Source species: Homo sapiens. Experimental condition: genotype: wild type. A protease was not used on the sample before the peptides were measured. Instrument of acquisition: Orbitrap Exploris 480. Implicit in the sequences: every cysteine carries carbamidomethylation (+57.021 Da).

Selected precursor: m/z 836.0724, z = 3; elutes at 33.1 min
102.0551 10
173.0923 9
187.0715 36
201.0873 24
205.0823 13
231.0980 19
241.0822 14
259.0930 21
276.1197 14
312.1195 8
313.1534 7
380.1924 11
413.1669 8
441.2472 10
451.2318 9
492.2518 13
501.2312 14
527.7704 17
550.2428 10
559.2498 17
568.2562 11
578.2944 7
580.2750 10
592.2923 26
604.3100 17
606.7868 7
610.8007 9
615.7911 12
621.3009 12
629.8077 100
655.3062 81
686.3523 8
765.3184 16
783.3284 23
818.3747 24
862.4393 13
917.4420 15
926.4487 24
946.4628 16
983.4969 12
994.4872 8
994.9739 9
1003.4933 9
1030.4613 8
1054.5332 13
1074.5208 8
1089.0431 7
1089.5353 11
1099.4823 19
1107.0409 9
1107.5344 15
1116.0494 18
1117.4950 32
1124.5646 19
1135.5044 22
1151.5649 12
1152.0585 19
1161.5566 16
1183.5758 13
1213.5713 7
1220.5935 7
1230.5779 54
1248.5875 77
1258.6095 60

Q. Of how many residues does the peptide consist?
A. Length: 24 residues.

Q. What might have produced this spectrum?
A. EEATNTHPPASLPSQKYPGPQAEG
Confidence in the match: high

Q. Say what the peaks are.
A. 102.0551 [a1], 173.0923 [AT internal], 187.0715 [y2-H2O], 201.0873 [EA internal], 205.0823 [y2], 231.0980 [a2], 241.0822 [b2-H2O], 259.0930 [b2], 276.1197 [y3], 312.1195 [b3-H2O], 313.1534 [PSQ internal], 380.1924 [PGPQ internal], 413.1669 [b4-H2O], 441.2472 [PSQK internal], 451.2318 [PGPQA internal], 501.2312 [y5], 559.2498 [b11-H2O²⁺], 568.2562 [b11²⁺], 580.2750 [PGPQAE internal], 604.3100 [PSQKY internal], 615.7911 [b12-H2O²⁺], 621.3009 [y12-NH3²⁺], 629.8077 [y12²⁺], 655.3062 [y7], 686.3523 [y13²⁺], 765.3184 [b7-H2O], 783.3284 [b7], 818.3747 [y8], 862.4393 [y17²⁺], 917.4420 [b17-H2O²⁺], 926.4487 [b17²⁺], 946.4628 [y9], 994.4872 [b19-H2O²⁺], 994.9739 [b19-NH3²⁺], 1003.4933 [b19²⁺], 1030.4613 [b10-H2O], 1074.5208 [y10], 1089.0431 [y21²⁺], 1089.5353 [y21²⁺ M+1], 1107.0409 [b21-H2O²⁺], 1107.5344 [b21-NH3²⁺], 1116.0494 [b21²⁺], 1117.4950 [b11-H2O], 1124.5646 [y22²⁺], 1135.5044 [b11], 1151.5649 [b22²⁺], 1152.0585 [b22²⁺ M+1], 1161.5566 [y11], 1220.5935 [a12], 1230.5779 [b12-H2O], 1248.5875 [b12], 1258.6095 [y12]

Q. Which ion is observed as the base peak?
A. Identity of m/z 629.8077: y12²⁺ - the last 12 residues (PSQKYPGPQAEG), charge 2+.

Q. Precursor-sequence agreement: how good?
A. Using the theoretical m/z of 836.0663, one obtains an error of +7.2 ppm.